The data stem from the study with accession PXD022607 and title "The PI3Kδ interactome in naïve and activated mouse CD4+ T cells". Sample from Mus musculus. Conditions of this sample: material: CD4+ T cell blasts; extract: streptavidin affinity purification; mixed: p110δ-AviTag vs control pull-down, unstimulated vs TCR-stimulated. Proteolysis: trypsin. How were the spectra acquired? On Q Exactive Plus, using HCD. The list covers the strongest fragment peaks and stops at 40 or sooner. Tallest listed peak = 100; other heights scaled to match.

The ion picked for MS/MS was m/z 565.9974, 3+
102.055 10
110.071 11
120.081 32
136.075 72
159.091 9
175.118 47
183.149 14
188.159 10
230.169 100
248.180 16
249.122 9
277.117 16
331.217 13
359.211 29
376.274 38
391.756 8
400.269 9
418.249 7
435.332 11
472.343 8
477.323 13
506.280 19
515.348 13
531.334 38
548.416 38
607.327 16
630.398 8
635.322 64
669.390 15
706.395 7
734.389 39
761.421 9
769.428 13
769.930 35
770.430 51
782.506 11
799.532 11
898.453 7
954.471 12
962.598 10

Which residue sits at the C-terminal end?
Arginine, i.e. R.

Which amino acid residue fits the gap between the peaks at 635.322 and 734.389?
The gap equals 99.067 and corresponds to valine (V), which has a residue mass of 99.068.

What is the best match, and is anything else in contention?
(tmt)-EFEVYGPIK(tmt)R (prob. 99%)

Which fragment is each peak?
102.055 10 imm(E)
110.071 11 ?
120.081 32 imm(F)
136.075 72 imm(Y)
159.091 9 ?
175.118 47 y1+
183.149 14 ?
188.159 10 ?
230.169 100 whole tag
248.180 16 ?
249.122 9 int FE-CO
277.117 16 int FE
331.217 13 a1+
359.211 29 b1+
376.274 38 ?
391.756 8 y5-NH3++
400.269 9 y5++
418.249 7 ?
435.332 11 ?
472.343 8 ?
477.323 13 ?
506.280 19 b2+
515.348 13 y2-NH3+
531.334 38 y7++
548.416 38 ?
607.327 16 a3+
630.398 8 ?
635.322 64 b3+
669.390 15 y9++
706.395 7 a4+
734.389 39 b4+
761.421 9 ?
769.428 13 ?
769.930 35 ?
770.430 51 ?
782.506 11 y5-NH3+
799.532 11 y5+
898.453 7 ?
954.471 12 b6+
962.598 10 y6+

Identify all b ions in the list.
b1, b2, b3, b4 and b6.

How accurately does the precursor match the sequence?
Calculation gives m/z 565.9993, hence an error of -3.4 ppm.

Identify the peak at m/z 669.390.
The peak at m/z 669.390 is y9++: the last 9 residues (FEVYGPIKR), charge 2+.

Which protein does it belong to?
U1 small nuclear ribonucleoprotein 70 kDa (Snrnp70, Q62376), residues 122 to 131.